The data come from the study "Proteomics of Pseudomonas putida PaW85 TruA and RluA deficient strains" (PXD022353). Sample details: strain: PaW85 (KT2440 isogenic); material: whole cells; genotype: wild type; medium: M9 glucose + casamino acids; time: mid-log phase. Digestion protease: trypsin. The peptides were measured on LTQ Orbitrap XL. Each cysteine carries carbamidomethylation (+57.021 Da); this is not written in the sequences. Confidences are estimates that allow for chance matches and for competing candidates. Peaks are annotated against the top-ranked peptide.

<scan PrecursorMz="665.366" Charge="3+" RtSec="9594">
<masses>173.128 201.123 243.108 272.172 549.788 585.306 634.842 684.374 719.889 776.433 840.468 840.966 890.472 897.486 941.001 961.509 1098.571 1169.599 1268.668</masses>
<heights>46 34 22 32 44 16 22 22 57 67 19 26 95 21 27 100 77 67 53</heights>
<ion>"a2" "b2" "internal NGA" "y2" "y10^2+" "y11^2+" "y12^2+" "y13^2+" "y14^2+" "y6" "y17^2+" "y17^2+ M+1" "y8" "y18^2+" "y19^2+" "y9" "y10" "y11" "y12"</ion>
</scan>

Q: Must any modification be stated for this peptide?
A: No modifications to list.

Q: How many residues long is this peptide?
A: Number of residues: 20.

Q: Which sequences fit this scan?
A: LSNGALAVVAHAGGYEVIPR
Reliability: confident, 99%

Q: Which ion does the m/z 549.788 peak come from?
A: It is y10^2+ at m/z 549.788: the last 10 residues (HAGGYEVIPR), charge 2+.

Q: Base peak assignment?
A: m/z 961.509 is y9: the last 9 residues (AGGYEVIPR), charge 1+.

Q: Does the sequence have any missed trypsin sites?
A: No missed cleavages.

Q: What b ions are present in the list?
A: b2.